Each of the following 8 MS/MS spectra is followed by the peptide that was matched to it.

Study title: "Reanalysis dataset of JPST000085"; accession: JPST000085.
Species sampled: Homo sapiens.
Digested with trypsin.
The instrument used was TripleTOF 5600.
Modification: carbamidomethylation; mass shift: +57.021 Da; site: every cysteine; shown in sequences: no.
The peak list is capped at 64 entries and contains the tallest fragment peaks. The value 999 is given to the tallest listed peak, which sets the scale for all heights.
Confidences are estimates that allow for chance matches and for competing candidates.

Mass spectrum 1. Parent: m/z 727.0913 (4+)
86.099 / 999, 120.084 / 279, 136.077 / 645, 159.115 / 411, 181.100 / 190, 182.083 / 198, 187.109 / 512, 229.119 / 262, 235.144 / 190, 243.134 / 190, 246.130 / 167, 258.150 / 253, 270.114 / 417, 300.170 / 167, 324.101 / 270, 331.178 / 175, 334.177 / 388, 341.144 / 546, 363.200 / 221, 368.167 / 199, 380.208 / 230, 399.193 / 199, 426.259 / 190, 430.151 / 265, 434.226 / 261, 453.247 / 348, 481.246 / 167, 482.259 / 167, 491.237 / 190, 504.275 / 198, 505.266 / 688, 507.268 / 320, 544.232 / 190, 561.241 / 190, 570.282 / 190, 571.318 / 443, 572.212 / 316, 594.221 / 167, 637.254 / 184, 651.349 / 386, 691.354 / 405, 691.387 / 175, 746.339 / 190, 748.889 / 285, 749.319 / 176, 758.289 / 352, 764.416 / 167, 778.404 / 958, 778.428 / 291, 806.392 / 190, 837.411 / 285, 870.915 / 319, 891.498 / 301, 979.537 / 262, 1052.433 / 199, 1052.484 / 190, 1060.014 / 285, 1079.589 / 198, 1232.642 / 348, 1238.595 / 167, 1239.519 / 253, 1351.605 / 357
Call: LGYFPGQCEWIYCPGDAISSVAASEK
Reliability: highly likely
Monoisotopic mass: 2904.3099 Da
Error: +9.0 ppm
Intensity explained: 39%
Residues the ladder does not order: L1-Y3, P5-E9, W10-I11, Y12-I18, S20-V21, A23-K26
What each peak is: {"86.099": "immonium L/I", "120.084": "immonium F", "136.077": "immonium Y", "334.177": "b3", "341.144": "PGDA internal", "434.226": "y4", "453.247": "a4", "481.246": "b4", "505.266": "y5", "572.212": "PGQCE internal", "691.354": "y7", "746.339": "b7-NH3", "758.289": "PGQCEW internal", "778.404": "y8", "1052.433": "b9", "1351.605": "b11"}

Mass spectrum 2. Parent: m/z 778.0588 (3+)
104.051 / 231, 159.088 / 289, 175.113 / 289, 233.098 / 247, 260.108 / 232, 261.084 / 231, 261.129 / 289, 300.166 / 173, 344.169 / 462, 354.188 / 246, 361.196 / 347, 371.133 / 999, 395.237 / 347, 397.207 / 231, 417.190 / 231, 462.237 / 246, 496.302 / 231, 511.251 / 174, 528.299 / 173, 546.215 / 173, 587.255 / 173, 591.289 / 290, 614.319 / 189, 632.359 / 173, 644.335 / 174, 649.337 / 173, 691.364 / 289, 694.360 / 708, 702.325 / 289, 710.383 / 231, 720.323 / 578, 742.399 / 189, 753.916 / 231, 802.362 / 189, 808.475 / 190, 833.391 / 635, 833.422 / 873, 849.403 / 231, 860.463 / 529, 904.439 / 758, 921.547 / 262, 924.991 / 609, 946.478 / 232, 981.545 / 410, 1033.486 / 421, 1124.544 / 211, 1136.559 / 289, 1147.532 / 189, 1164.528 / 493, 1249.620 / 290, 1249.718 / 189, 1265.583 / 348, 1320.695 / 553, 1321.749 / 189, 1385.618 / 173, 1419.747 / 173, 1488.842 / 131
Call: [-17.0265]-QMQLENVSVALEFLDRESIK
Reliability: highly likely
Monoisotopic mass: 2331.1780 Da
Error: -10.1 ppm
Intensity explained: 21%
Residues the ladder does not order: Q1-Q3, N6-V7, A10-K20
What each peak is: {"104.051": "immonium M", "371.133": "b3", "710.383": "y12++", "753.916": "y13++", "860.463": "y15++", "924.991": "y16++", "981.545": "y17++", "1320.695": "y11"}

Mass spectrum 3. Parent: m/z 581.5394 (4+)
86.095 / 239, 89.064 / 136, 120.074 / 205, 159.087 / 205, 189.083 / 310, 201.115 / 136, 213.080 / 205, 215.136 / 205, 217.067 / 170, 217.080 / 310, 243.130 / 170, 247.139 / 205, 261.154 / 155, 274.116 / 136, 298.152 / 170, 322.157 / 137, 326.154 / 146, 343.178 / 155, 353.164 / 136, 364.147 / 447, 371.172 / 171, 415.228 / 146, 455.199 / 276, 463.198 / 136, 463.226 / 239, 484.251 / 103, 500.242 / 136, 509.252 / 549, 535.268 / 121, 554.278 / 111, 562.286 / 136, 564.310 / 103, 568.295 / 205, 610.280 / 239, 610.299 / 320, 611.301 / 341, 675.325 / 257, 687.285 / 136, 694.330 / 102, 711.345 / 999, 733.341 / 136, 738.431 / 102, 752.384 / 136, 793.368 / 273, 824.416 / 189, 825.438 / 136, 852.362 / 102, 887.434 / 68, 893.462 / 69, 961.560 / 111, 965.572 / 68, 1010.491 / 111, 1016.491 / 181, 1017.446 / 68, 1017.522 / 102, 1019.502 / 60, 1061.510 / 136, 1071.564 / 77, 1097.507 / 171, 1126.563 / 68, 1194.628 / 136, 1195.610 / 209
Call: SEFVVPDLELPSWLTTGNYR
Reliability: almost certain
Monoisotopic mass: 2322.1532 Da
Error: -10.6 ppm
Intensity explained: 37%
Residues the ladder does not order: S1-E2, P6-L8, L10-S12, G17-R20
What each peak is: {"86.095": "immonium L/I", "217.080": "b2", "364.147": "b3", "371.172": "PSW internal", "463.226": "b4", "484.251": "LPSW internal", "509.252": "y4", "562.286": "b5", "568.295": "PDLEL internal", "610.299": "y5", "711.345": "y6", "824.416": "y7", "887.434": "b8", "1010.491": "y8", "1016.491": "b9"}

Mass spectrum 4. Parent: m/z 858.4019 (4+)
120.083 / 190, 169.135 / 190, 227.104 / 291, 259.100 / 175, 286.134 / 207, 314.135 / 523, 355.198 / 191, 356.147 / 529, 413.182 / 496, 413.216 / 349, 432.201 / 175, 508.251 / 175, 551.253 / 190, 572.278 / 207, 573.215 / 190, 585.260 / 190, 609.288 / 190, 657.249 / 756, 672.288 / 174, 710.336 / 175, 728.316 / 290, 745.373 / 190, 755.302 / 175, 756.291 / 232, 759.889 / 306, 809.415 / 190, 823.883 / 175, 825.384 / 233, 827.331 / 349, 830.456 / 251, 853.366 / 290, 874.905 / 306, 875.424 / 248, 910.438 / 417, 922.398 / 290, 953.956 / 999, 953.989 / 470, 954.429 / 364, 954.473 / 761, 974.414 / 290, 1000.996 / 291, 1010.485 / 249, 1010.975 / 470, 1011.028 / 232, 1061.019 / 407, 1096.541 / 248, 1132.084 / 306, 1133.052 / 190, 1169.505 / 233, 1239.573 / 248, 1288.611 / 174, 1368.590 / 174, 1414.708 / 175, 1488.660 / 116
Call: TDPVPEEGEDVAATISATETLSEEEQEELRR
Reliability: highly likely
Monoisotopic mass: 3429.5907 Da
Error: -3.6 ppm
Intensity explained: 24%
Residues the ladder does not order: T1-P3, V4-A12, A17-S22, Q26-R31
What each peak is: {"314.135": "b3", "356.147": "PEE internal", "609.288": "y9++", "830.456": "y6", "910.438": "y15++", "953.956": "y16++", "1010.485": "y17++", "1061.019": "y18++", "1096.541": "y19++"}

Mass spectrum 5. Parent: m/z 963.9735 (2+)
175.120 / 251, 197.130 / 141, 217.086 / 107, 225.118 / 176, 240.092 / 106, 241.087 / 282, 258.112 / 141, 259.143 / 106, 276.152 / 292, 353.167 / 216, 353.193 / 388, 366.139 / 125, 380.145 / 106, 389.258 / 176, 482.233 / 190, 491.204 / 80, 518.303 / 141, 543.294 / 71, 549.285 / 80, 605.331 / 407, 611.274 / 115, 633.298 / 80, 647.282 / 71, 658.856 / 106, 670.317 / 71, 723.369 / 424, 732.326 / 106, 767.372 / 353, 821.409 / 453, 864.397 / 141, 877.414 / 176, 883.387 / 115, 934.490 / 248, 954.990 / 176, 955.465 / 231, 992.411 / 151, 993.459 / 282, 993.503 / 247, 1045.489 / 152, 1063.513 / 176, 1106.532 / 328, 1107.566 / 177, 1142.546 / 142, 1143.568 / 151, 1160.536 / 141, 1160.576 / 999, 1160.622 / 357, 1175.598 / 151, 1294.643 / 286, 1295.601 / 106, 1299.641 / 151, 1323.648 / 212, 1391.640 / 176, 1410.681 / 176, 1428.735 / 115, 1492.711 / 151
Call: [-17.0265]-QLQEERPELSESELTR
Reliability: almost certain
Monoisotopic mass: 1925.9330 Da
Error: -0.3 ppm
Intensity explained: 55%
Residues the ladder does not order: Q1-E4, S10-E11, L14-T15
What each peak is: {"175.120": "y1", "197.130": "a2", "258.112": "QE internal", "259.143": "y2-NH3", "389.258": "y3", "482.233": "b4", "518.303": "y4", "605.331": "y5", "611.274": "b5", "658.856": "y11++", "723.369": "y12++", "767.372": "b6", "821.409": "y7", "934.490": "y8", "954.990": "p-H2O++", "955.465": "p-NH3++", "993.459": "b8", "1063.513": "y9", "1106.532": "b9", "1142.546": "y10-H2O", "1143.568": "y10-NH3", "1160.576": "y10", "1175.598": "b10-H2O", "1299.641": "y11-NH3", "1391.640": "b12-H2O"}

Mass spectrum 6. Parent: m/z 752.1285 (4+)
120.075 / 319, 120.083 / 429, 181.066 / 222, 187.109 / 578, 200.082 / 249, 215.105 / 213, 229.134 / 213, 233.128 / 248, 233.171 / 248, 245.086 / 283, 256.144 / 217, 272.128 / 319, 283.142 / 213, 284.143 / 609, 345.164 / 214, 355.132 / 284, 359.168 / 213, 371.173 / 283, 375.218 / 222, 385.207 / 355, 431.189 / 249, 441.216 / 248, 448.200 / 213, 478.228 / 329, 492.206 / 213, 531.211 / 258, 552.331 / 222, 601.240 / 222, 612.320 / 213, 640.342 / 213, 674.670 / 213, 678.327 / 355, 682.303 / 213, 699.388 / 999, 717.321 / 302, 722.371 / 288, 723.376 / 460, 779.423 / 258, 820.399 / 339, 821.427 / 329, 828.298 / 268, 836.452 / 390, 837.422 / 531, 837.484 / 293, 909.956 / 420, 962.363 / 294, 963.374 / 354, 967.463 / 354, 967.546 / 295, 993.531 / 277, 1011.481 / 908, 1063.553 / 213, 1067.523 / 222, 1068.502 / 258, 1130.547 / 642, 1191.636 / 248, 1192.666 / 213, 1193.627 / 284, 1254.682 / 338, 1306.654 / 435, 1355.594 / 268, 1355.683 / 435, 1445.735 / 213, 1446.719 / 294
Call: DVGILVNNVGVFYPYPQYFTQLSEDK
Reliability: highly likely
Monoisotopic mass: 3004.4858 Da
Error: -0.3 ppm
Intensity explained: 21%
Residues the ladder does not order: L5-Y15, P16-Q17, T20-K26
What each peak is: {"120.083": "immonium F", "187.109": "a2", "215.105": "b2", "272.128": "b3", "385.207": "b4", "678.327": "y11++", "723.376": "y25++++", "820.399": "y7", "967.463": "y8", "1130.547": "y9", "1445.735": "y25++"}

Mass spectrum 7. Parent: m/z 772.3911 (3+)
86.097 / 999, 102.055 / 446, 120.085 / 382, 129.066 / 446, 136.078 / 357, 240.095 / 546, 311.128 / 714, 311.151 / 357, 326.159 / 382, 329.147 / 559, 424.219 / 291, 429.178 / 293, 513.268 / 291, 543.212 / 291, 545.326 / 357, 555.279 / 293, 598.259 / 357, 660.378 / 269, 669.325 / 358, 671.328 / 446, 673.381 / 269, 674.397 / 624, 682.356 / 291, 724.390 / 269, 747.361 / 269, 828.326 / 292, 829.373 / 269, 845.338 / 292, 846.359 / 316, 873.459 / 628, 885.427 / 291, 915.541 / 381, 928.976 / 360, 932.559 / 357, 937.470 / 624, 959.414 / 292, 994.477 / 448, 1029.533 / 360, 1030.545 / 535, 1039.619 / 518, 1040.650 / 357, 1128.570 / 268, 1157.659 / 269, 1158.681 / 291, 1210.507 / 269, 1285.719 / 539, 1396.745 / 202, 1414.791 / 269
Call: EQALQEAMEQLEQLELERK
Reliability: highly likely
Monoisotopic mass: 2314.1475 Da
Error: +1.7 ppm
Intensity explained: 25%
Residues the ladder does not order: E1-Q2, Q5-E9, L11-E12, Q13-K19
What each peak is: {"86.097": "immonium L/I", "102.055": "a1", "329.147": "b3", "424.219": "b4-H2O", "915.541": "y7", "937.470": "y15++", "1029.533": "y17++", "1157.659": "y9", "1285.719": "y10", "1396.745": "y11-H2O"}

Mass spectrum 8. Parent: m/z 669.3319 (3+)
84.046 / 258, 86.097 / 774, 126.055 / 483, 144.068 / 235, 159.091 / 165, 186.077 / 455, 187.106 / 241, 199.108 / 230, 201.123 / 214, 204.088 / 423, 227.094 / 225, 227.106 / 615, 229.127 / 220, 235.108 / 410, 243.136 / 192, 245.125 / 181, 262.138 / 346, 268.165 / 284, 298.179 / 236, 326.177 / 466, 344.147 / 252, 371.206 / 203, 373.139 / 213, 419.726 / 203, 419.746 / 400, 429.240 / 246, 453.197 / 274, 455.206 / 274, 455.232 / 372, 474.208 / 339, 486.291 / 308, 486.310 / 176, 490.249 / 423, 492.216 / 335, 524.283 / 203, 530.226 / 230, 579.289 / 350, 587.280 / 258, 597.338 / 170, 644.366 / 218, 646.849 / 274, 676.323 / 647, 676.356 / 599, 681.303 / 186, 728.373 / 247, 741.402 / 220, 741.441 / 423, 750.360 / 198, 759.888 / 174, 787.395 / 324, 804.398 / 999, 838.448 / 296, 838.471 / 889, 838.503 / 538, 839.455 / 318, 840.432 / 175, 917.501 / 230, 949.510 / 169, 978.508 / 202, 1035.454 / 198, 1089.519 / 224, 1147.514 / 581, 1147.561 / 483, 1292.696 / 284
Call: VSVLESMIDDLQWDIDK
Reliability: highly likely
Monoisotopic mass: 2004.9714 Da
Error: +1.2 ppm
Intensity explained: 18%
Residues the ladder does not order: V1-S2, V3-I8, L11-Q12, D14-I15, D16-K17
What each peak is: {"86.097": "immonium L/I", "159.091": "immonium W", "187.106": "b2", "262.138": "y2", "268.165": "b3-H2O", "490.249": "y4", "676.323": "y5", "1089.519": "b10", "1147.514": "y9"}